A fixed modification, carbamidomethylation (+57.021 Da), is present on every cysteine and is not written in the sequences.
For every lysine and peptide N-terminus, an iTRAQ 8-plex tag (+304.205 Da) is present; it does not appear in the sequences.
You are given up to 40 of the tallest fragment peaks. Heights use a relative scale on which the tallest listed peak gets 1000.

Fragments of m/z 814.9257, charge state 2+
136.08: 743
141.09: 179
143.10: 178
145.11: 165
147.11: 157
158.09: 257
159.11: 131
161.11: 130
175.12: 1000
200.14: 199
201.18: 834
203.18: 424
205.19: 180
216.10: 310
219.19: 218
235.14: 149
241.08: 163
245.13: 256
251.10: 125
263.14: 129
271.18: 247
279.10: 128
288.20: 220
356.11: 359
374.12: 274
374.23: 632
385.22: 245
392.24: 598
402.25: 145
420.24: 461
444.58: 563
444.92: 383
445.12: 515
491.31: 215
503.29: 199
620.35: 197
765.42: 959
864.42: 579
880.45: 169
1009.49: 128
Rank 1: SVEEDYVTNIR, probability 99%
Error: +0.5 ppm; Matched intensity: 56%; Protein match: DnaJ homolog subfamily B member 14 (Dnajb14, A6HW09); Position in protein: 317-327
Matched peaks: 175.12 (y1); 765.42 (y6); 136.08 (Imm-Y); 392.24 (b1); 864.42 (b5); 356.11 (int EED-H2O); 216.10 (int TN); 374.12 (int EED); 158.09 (y1-NH3); 271.18 (y2-NH3); 385.22 (y3-NH3); 288.20 (y2); 491.31 (b2); 503.29 (y4); 620.35 (b3); 880.45 (y7); 235.14 (int YV-CO); 402.25 (y3); 263.14 (int YV); 279.10 (int DY); 1009.49 (y8); 251.10 (int DY-CO)

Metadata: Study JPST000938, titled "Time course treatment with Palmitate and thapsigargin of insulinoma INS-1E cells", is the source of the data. Organism of origin: Rattus rattus. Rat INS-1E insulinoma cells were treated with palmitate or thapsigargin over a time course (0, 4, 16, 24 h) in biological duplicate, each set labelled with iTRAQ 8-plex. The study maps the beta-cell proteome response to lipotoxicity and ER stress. Experimental condition: material: INS-1E insulinoma cells; strain: INS-1E. The protease used was trypsin. Run on LTQ Orbitrap Velos, fragmented with HCD.